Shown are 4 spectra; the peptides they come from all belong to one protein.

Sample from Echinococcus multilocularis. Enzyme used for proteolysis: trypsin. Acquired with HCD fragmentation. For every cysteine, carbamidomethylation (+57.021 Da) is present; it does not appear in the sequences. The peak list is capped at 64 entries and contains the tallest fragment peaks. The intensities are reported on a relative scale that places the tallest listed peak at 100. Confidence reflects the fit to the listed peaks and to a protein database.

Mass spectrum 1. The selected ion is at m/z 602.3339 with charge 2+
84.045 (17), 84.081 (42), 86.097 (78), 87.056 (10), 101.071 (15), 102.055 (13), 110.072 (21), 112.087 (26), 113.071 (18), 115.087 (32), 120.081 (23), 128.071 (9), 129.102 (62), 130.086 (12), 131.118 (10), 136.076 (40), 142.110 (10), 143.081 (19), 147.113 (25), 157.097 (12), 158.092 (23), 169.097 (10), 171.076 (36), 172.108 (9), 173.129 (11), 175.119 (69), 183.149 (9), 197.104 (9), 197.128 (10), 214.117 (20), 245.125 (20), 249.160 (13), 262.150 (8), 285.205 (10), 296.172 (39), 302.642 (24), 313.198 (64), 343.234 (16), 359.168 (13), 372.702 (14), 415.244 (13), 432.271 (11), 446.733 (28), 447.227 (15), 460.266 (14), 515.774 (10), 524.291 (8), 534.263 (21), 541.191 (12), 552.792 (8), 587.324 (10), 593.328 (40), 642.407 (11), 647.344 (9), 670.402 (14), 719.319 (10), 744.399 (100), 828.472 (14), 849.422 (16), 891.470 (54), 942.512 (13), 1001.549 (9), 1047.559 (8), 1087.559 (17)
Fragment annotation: y1 +R = 175.119, y2 +S = 262.150, y4 +AN = 447.227, y5 +S = 534.263, y6 +I = 647.344, y7 +P = 744.399, y7++ = 372.702, y8 +F = 891.470, y9 +R = 1047.559, y9++ = 524.291, y10++ +G = 552.792, b2 +VG = 157.097, b3 +R = 313.198, b4 +F = 460.266, b6 +PI = 670.402, b8 +SA = 828.472, b9 +N = 942.512, y1-NH3 = 158.092, y2-NH3 = 245.125, y3-NH3 = 359.168, y9-NH3++ = 515.774, y10-NH3 = 1087.559, b3-NH3 = 296.172, a2 = 129.102, a3 = 285.205, a4 = 432.271, a6 = 642.407, parent-H2O++ = 593.328, imm L/I = 86.097, imm N = 87.056, imm R-NH3 = 112.087, imm F = 120.081
Plausible peptides:
* VGRFPISANSR, 99%

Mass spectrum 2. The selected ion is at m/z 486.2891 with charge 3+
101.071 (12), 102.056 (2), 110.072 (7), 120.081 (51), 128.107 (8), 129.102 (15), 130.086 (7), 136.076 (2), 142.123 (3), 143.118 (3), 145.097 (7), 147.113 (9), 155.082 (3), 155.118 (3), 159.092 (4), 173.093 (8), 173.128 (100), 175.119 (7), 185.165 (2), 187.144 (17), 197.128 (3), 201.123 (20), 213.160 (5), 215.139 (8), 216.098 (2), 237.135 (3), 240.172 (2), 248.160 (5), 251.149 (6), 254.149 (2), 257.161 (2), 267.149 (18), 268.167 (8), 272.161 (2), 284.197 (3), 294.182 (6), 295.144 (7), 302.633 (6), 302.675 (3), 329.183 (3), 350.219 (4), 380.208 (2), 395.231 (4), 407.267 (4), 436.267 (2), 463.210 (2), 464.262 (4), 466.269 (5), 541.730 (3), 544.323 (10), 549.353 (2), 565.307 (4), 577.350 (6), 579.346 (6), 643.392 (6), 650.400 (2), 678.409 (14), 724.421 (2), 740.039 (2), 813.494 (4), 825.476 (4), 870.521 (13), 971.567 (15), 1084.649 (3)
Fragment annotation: y1 +K = 147.113, y2 +F = 294.182, y3 +L = 407.267, y4 +H = 544.323, y5 +V = 643.392, y7 +GI = 813.494, y8 +G = 870.521, y9 +T = 971.567, y10 +L = 1084.649, y13++ +VAT = 678.409, b2 +TV = 201.123, b3 +A = 272.161, y1-H2O = 129.102, y1-NH3 = 130.086, b3-H2O = 254.149, a2 = 173.128, internal AT-CO = 145.097, internal AT-H2O = 155.082, internal AT = 173.093, internal IV-CO = 185.165, internal TL-CO = 187.144, internal TL-H2O = 197.128, internal IV = 213.160, internal TL = 215.139, internal TGG = 216.098, internal VH = 237.135, internal HL = 251.149, internal LTGG = 329.183, internal IVH = 350.219, imm H = 110.072, imm F = 120.081
Plausible peptides:
* TVATLTGGIVHLFK, 99%

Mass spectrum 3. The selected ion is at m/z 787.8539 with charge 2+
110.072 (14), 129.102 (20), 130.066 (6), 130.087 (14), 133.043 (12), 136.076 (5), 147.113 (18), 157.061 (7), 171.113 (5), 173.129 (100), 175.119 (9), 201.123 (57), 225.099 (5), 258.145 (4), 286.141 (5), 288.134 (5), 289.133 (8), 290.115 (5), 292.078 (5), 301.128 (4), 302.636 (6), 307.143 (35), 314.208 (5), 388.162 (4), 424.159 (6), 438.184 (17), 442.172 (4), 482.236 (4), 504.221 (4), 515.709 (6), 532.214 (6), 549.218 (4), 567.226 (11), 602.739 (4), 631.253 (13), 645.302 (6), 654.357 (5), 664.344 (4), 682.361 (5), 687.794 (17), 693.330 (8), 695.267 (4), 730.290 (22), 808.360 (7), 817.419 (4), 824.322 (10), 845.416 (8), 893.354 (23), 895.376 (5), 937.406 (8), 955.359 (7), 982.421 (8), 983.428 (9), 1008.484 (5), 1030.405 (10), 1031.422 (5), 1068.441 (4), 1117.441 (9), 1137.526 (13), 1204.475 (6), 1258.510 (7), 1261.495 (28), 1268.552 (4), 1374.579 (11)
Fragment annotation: y1 +K = 147.113, y2 +C = 307.143, y3 +M = 438.184, y4 +E = 567.226, y5 +Y = 730.290, y6 +Y = 893.354, y7 +H = 1030.405, y7++ = 515.709, y8 +S = 1117.441, y9 +S = 1204.475, y9++ = 602.739, y10 +G = 1261.495, y10++ = 631.253, y11 +L = 1374.579, y11++ = 687.794, b2 +SL = 201.123, b3 +L = 314.208, b8 = 845.416, b9 +Y = 1008.484, b10 +E = 1137.526, b11 +M = 1268.552, y1-H2O = 129.102, y1-NH3 = 130.087, y2-H2O = 289.133, y2-NH3 = 290.115, y4-H2O = 549.218, b7-H2O = 664.344, a2 = 173.129, a8 = 817.419, internal LG = 171.113, internal SH = 225.099, internal LGS = 258.145, internal MC = 292.078, internal HY = 301.128, internal SHY = 388.162, imm H = 110.072, imm C(cam) = 133.043, imm Y = 136.076
Plausible peptides:
* SLLGSSHYYEMCK, 99%

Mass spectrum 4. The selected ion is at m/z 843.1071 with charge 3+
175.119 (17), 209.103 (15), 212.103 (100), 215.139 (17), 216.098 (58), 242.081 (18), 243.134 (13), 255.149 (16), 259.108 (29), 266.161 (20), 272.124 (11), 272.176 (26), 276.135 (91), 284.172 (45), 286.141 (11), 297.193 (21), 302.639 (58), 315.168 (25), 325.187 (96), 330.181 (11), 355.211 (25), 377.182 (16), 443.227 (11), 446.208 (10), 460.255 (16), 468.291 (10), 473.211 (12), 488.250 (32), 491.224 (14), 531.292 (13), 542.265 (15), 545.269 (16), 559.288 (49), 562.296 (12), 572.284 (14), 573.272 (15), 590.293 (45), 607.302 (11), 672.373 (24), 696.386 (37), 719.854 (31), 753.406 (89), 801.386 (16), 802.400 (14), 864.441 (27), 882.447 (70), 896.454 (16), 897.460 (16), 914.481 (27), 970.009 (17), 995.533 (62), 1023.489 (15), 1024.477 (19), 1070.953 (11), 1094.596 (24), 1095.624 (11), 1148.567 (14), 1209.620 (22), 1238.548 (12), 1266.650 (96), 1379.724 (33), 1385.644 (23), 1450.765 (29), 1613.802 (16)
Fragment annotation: y2 +HK = 284.172, y3 +A = 355.211, y4 +L = 468.291, y6 +PM = 696.386, y7 +G = 753.406, y8 +E = 882.447, y9 +I = 995.533, y10 +V = 1094.596, y11 +D = 1209.620, y12 +G = 1266.650, y13 +I = 1379.724, y14 +A = 1450.765, b2 +FQ = 276.135, b3 +T = 377.182, b4 +N = 491.224, b5 +V = 590.293, b7 +PN = 801.386, b8 +I = 914.481, b10 +YA = 1148.567, y2-H2O = 266.161, y8-H2O = 864.441, b2-NH3 = 259.108, b4-H2O = 473.211, b5-H2O = 572.284, b5-NH3 = 573.272, b8-H2O = 896.454, a5 = 562.296, internal AH = 209.103, internal PN = 212.103, internal IE-CO = 215.139, internal TN = 216.098, internal IE = 243.134, internal GDV = 272.124, internal IGD = 286.141, internal TNV = 315.168, internal PNI = 325.187, internal QTNV = 443.227, internal PNIY = 488.250, internal PNIYA = 559.288, internal PNIYAI = 672.373, b8-H2O 13C = 897.460
Plausible peptides:
* FQTNVPNIYAIGDVIEGPMLAHK, 99%

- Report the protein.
  Dihydrolipoyl dehydrogenase (EmuJ_000870200, A0A068Y997).

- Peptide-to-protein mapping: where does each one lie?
  SLLGSSHYYEMCK (76-88), TVATLTGGIVHLFK (116-129), FQTNVPNIYAIGDVIEGPMLAHK (328-350), VGRFPISANSR (403-413).

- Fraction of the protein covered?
  covered=61; length=494 residues; coverage=12%